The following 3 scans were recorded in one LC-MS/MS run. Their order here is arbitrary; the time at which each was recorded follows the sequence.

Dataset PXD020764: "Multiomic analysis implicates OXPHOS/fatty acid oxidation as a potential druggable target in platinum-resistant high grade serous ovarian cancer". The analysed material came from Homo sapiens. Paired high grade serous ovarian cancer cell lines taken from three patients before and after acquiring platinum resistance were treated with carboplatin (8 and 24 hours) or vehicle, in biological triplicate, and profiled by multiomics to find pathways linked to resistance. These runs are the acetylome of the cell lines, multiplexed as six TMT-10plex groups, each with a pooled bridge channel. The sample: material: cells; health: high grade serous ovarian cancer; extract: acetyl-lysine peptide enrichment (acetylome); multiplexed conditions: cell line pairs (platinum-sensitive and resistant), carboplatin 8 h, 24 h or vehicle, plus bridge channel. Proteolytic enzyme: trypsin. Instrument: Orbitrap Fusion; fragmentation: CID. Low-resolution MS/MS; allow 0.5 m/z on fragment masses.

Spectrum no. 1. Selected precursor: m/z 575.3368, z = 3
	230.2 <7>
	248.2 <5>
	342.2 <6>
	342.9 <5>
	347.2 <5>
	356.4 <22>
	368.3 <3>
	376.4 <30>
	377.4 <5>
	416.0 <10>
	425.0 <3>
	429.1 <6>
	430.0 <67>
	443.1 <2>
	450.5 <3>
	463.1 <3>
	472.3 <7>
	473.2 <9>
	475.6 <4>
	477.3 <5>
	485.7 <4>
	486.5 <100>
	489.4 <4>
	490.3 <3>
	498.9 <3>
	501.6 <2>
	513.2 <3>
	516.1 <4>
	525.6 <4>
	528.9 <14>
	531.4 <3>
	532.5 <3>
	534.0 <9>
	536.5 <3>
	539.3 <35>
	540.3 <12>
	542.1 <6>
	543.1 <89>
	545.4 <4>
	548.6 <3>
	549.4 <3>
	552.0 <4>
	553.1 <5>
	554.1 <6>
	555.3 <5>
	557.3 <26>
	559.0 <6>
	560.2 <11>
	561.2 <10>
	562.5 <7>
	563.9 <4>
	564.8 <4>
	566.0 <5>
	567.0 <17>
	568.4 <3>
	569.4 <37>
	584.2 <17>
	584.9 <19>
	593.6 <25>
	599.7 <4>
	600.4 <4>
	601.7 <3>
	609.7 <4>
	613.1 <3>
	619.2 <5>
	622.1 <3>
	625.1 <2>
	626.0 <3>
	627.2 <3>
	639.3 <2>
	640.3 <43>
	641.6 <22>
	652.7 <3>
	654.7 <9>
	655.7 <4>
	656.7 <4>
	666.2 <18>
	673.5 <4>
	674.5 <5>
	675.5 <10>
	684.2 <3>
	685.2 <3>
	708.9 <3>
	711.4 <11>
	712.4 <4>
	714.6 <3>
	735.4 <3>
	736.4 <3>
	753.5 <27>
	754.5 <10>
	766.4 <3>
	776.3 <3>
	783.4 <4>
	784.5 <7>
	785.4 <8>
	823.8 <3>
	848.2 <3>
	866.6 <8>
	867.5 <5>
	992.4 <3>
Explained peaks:
b(4)^2 356.4
y(1) 376.4
y(1) 13C 377.4
b(5)^2 430.0
b(6)^2 486.5
b(7)-H2O^2 534.0
y(2) 539.3
y(2) 13C 540.3
b(7)^2 543.1
y(7)-H2O^2 567.0
precursor-H2O^3 569.4
b(8)^2 593.6
y(3) 640.3
b(4) 711.4
y(4) 753.5
y(4) 13C 754.5
y(5) 866.6
y(5) 13C 867.5
Interpretation: (tmt)-AWSHFLLTYK(tmt)
Certainty: very high
RT: 100.7 min

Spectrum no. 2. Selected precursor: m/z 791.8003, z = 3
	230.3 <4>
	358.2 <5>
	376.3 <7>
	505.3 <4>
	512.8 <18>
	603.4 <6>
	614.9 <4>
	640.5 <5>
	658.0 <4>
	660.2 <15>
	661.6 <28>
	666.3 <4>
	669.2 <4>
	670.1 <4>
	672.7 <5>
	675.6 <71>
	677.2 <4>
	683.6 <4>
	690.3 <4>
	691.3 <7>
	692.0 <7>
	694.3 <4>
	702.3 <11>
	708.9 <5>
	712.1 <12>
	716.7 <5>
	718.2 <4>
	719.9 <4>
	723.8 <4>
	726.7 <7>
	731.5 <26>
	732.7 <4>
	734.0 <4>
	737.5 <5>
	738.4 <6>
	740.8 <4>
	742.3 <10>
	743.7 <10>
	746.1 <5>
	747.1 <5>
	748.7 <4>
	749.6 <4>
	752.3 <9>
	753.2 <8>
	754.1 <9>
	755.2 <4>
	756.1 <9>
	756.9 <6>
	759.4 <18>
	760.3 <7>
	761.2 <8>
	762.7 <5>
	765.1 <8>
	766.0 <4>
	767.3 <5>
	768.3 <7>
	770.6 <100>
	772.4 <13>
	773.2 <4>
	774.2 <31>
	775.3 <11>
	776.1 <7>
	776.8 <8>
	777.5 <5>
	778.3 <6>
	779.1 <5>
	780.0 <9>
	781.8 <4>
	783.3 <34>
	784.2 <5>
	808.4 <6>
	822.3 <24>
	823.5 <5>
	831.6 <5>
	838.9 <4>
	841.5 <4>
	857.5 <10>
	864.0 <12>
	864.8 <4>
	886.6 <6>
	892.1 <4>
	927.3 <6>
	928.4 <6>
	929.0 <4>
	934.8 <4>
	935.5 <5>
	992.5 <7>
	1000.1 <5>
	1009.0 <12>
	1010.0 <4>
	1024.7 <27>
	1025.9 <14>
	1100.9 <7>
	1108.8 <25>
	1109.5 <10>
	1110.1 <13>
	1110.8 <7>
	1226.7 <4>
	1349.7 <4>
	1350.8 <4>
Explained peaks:
y(1) 376.3
b(2) 505.3
y(8)^2 512.8
y(3) 603.4
y(4) 660.2
b(8)^2 675.6
b(4) 690.3
y(5) 731.5
b(5)-H2O 759.4
b(10)^2 772.4
b(11)^2 822.3
b(12)^2 857.5
b(7) 992.5
y(15)^2 1009.0
y(8) 1024.7
b(8) 1349.7
Interpretation: (tmt)-QFGQSSQK(tmt)PPVAGGK(ac)K(tmt)
Certainty: very high
RT: 44.0 min

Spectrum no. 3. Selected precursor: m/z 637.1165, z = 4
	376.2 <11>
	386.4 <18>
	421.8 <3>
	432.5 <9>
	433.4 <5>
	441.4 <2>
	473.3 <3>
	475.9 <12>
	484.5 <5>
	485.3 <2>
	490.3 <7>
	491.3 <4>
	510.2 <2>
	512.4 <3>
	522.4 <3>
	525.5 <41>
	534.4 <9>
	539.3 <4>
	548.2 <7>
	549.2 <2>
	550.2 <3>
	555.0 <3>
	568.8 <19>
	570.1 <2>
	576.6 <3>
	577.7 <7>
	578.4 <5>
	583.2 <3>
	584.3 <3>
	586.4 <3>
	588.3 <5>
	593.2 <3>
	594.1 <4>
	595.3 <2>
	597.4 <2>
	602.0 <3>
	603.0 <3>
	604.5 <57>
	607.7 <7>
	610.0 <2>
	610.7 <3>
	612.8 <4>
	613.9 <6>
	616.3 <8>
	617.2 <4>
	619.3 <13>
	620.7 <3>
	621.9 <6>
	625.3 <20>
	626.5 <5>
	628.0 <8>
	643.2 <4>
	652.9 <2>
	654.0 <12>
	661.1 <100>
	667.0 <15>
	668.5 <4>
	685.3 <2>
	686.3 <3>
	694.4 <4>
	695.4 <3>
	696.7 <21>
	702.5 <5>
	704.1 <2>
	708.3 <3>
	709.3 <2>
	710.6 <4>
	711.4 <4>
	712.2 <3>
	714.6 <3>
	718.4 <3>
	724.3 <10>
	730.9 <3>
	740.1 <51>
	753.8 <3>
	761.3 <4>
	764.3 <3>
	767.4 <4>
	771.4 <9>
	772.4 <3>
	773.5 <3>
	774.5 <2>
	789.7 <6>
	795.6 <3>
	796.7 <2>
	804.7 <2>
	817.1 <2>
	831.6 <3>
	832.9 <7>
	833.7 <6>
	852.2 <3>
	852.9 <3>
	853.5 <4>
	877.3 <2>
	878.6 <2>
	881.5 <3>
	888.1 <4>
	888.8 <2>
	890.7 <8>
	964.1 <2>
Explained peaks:
y(1) 376.2
y(4)^2 or a(2) 386.4
b(9)^2 534.4
b(10)-H2O^2 568.8
b(11)-H2O^2 604.5
y(9)^2 661.1
y(10)^2 696.7
y(11)^2 740.1
y(4) 771.4
y(4) 13C 772.4
b(7) 881.5
Interpretation: (tmt)-PSPAISVSVSAPAFYAPQK(ac)K(tmt)
Certainty: very high
RT: 106.2 min